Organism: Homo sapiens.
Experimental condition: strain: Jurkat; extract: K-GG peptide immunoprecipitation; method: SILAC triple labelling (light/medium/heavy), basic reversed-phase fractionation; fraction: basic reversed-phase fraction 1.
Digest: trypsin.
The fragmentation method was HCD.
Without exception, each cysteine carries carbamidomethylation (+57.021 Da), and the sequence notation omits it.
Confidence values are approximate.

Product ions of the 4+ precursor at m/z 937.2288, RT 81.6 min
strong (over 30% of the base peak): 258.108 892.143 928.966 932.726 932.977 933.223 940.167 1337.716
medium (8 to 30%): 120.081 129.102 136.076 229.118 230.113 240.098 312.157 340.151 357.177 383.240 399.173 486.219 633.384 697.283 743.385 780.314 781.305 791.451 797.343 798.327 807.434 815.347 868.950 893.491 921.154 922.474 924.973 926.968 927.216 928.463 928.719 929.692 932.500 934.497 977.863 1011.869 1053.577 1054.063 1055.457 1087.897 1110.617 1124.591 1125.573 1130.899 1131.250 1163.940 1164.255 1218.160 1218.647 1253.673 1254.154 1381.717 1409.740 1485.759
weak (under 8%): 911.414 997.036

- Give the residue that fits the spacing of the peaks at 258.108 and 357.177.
  Difference 99.069, in line with valine (V) (residue mass 99.068).

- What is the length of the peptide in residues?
  Residue count: 33.

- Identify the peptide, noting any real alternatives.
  {"QEVENNTLGSPAASELLEHLKPTYWFSAHLHVK": 0.99}

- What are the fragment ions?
  y3 at 383.240, y5 at 633.384, y7 at 791.451, y9 at 1124.591, y12 at 1485.759, y12++ at 743.385, y13++ at 807.434, y15++ at 932.500, y16++ at 997.036, y17++ at 1053.577, y20++ at 1218.160, y21++ at 1253.673, y23++ at 1337.716, y23+++ at 892.143, y24+++ at 921.154, y25++ at 1409.740, y25+++ at 940.167, y26+++ at 977.863, b2 at 258.108, b3 at 357.177, b4 at 486.219, b7 at 815.347, y1-H2O at 129.102, b2-H2O at 240.098, b3-NH3 at 340.151, b6-NH3 at 697.283, b7-H2O at 797.343, b7-NH3 at 798.327, b8-NH3 at 911.414, b10-NH3 at 1055.457, a2 at 230.113, p-H2O++++ at 932.726, p-NH3++++ at 932.977, internal-EV at 229.118, F immonium at 120.081, Y immonium at 136.076, p-NH3++++ 13C at 933.223

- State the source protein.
  Lariat debranching enzyme (DBR1, Q9UK59), residues 198 to 230.

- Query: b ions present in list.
  b2, b3, b4 and b7.

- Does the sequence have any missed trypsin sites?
  Count: 0.